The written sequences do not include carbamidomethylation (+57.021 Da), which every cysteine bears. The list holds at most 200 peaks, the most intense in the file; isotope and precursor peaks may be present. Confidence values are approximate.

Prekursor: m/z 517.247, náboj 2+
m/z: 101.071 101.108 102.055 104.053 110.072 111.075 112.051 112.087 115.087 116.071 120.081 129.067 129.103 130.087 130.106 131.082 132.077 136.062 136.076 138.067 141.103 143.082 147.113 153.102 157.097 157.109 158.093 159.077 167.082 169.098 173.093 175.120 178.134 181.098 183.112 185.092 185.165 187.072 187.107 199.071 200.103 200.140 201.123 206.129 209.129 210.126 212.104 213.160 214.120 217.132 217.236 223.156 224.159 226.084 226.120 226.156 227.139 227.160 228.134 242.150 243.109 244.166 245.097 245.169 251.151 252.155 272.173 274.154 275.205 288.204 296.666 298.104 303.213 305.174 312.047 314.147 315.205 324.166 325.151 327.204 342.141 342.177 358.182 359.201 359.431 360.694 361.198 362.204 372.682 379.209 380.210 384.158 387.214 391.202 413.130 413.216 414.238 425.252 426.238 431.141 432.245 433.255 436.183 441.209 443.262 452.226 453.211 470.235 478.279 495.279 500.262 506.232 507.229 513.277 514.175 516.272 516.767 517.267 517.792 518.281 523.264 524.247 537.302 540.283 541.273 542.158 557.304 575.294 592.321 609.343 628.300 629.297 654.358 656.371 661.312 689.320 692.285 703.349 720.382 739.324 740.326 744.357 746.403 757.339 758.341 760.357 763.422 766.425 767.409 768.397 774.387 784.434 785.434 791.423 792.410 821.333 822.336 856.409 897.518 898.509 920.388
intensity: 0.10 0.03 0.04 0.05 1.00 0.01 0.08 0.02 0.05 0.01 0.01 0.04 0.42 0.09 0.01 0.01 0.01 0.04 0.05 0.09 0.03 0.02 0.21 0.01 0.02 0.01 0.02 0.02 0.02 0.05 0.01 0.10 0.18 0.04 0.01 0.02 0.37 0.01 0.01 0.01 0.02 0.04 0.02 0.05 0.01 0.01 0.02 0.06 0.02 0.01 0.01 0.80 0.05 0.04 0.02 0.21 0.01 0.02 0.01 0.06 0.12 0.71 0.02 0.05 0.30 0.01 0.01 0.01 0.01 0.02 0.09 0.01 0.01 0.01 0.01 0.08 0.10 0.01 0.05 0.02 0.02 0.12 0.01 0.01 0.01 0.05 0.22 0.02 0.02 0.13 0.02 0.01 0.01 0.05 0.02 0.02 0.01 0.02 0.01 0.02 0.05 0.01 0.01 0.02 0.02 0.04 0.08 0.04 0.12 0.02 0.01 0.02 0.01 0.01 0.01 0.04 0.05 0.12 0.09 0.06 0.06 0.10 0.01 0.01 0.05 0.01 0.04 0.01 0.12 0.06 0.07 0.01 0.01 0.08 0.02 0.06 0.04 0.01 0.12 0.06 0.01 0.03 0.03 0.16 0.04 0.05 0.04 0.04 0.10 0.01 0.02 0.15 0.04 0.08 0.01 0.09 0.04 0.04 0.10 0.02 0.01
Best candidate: IVEGEDM(ox)PK
Est. probability: 99%
Other contenders: -
Modified residues: oxidation on M7 | Formula: C43H72N10O17S | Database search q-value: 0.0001 | Protein match: ATP-dependent RNA helicase ded1 (drh-9, Q9P6U9) | Position in protein: 377-385
Ions assigned: 244.166 y2, 129.103 y1-H2O, 185.165 a2, 226.156 y2-H2O, 147.113 y1, 757.339 y7-CH4SO, 130.087 y1-NH3, 821.333 y7, 213.160 b2, 104.053 imm(M), 245.169 y2+i, 391.202 y3, 758.341 y7-CH4SO+i, 822.336 y7+i, 856.409 y8-CH4SO, 102.055 imm(E), 101.108 imm(K), 327.204 y3-CH4SO, 506.232 y4, 227.160 y2-H2O+i, 227.139 y2-NH3, 130.106 y1-H2O+i

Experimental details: The sample was taken from Neurospora crassa. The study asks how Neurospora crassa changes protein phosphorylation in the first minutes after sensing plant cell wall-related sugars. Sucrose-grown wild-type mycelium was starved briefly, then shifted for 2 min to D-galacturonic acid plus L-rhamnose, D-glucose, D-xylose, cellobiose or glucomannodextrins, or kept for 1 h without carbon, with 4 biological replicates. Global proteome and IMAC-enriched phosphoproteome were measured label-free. The sample: strain: FGSC 2489; genotype: wild type; medium: Vogel's salts, pre-grown on 2% sucrose; treatment: D-xylose; dose: 2 mM; time: 2 minute. Protease for the digest: trypsin. Measured on Q Exactive.